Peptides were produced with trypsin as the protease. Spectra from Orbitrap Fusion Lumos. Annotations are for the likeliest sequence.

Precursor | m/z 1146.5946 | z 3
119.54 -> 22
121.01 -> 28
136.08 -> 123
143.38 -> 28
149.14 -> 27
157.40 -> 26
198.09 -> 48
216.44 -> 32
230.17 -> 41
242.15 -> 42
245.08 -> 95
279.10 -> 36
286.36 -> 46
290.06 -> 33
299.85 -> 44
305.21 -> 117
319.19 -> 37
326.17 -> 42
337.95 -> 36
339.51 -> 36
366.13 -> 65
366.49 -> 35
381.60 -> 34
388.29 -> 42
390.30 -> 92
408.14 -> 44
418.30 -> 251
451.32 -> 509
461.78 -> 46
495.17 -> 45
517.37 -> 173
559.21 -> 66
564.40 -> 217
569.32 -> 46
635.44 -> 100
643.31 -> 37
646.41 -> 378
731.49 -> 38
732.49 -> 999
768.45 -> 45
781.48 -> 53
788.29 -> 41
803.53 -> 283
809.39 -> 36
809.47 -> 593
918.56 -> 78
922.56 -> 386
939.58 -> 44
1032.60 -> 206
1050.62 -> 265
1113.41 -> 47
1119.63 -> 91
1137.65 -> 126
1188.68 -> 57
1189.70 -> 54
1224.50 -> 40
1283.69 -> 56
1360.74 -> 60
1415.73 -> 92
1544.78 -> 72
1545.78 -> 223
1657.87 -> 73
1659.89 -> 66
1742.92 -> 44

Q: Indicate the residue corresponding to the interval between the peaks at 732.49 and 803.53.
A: The match is alanine (A): gap 71.04, residue mass 71.04.

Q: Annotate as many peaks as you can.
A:
- imm(Y), 136.08
- internal LQ, 242.15
- internal DE, 245.08
- internal YD, 279.10
- whole tag, 305.21
- internal SYD, 366.13
- a1, 390.30
- internal YDE, 408.14
- b1, 418.30
- y1, 451.32
- internal SYDE, 495.17
- b2, 517.37
- y2, 564.40
- y3, 635.44
- b3, 646.41
- y4, 732.49
- a4, 781.48
- y5, 803.53
- b4, 809.47
- y6, 918.56
- b5, 922.56
- y7, 1032.60
- b6, 1050.62
- b7-H2O, 1119.63
- b7, 1137.65
- b8-NH3, 1283.69
- y11, 1360.74
- b9, 1415.73
- b10, 1544.78
- b11, 1657.87

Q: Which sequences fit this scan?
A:
1) (tmtpro)-IVEYLQSYDEITAM(ox)TGDGVNDAPALK(tmtpro) [high, 99%]

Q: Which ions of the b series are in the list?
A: b1, b2, b3, b4, b5, b6, b7, b9, b10 and b11.

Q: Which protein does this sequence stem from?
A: Sarcoplasmic/endoplasmic reticulum calcium ATPase 1 (Atp2a1, Q8R429), residues 687 to 712.

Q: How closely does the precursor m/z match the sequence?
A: The calculated m/z equals 1146.5929; accordingly, the error equals +1.5 ppm.